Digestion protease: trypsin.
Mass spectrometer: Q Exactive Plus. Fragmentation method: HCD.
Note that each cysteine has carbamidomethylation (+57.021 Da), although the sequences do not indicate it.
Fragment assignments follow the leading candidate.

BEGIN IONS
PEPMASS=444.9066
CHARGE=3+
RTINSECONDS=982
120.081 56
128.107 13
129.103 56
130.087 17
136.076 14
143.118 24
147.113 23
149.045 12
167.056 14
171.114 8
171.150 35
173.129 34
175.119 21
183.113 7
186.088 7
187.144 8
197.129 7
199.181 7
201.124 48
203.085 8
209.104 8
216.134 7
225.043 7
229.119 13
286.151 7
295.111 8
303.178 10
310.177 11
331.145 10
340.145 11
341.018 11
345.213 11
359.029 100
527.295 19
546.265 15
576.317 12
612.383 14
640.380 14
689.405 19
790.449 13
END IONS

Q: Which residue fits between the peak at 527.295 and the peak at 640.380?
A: A gap of 113.085 fits leucine or isoleucine (L/I), residue mass 113.084.

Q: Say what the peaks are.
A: 175.119 -> y1, 303.178 -> y2, 546.265 -> y4, 286.151 -> b2, 527.295 -> b5, 640.380 -> b6, 612.383 -> a6, 120.081 -> imm. F

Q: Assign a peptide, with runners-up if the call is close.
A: ERLAGLFNEQR - 0.99